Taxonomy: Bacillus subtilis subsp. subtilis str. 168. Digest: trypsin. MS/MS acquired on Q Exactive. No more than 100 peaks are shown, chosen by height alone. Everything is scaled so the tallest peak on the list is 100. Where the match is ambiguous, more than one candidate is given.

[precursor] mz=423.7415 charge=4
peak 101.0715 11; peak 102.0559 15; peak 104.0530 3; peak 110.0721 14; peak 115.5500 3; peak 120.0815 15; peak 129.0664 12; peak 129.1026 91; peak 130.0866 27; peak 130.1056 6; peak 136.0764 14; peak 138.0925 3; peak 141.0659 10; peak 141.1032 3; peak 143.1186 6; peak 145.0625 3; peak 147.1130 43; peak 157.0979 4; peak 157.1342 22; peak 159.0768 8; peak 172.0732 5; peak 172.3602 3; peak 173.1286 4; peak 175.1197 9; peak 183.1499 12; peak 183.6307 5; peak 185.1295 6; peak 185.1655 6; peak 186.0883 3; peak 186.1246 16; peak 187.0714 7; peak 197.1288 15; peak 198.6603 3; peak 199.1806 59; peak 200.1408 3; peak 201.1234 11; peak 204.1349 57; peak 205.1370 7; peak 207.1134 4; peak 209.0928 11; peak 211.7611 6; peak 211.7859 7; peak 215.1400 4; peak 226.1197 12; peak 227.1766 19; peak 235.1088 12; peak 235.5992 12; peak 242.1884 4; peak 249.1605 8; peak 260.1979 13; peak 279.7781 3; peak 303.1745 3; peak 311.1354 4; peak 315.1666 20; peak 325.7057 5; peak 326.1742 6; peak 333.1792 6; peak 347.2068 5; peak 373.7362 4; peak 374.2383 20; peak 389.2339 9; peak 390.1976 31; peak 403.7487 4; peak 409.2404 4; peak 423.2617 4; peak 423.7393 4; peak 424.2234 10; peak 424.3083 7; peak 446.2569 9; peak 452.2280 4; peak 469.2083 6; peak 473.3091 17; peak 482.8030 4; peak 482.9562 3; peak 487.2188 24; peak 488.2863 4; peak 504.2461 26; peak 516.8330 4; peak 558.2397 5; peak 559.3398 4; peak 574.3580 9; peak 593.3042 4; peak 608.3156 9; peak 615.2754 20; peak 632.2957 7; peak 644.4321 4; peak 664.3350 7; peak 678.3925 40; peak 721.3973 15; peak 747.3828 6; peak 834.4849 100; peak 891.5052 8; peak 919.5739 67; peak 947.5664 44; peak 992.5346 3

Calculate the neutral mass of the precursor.
By the relation M = (m/z − 1.00728) × 4, M is 1690.937 Da.

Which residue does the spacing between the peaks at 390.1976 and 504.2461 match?
The separation is 114.0485, consistent with asparagine (N) at residue mass 114.0429.

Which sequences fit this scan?
LLKGEHVGLIGANGEGK
Estimated probability: 0.99

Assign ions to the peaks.
147.1130 y1 | 204.1349 y2 | 333.1792 y3 | 390.1976 y4 | 504.2461 y5 | 632.2957 y7 | 227.1766 b2 | 678.3925 b6 | 389.2339 b7++ | 834.4849 b8 | 947.5664 b9 | 559.3398 b11++ | 129.1026 y1-H2O | 130.0866 y1-NH3 | 186.1246 y2-H2O | 315.1666 y3-H2O | 487.2188 y5-NH3 | 615.2754 y7-NH3 | 199.1806 a2 | 919.5739 a9 | 423.7393 parent++++ | 101.0715 internal GA-CO | 129.0664 internal GA | 157.0979 internal VG | 159.0768 internal GE-CO | 172.0732 internal NG | 186.0883 internal AN | 187.0714 internal GE | 242.1884 internal LK | 452.2280 internal KGEH | 102.0559 immonium E | 110.0721 immonium H | 130.1056 y1-H2O isotope | 205.1370 y2 isotope

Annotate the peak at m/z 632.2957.
The m/z 632.2957 peak is y7, meaning the last 7 residues (GANGEGK), charge 1+.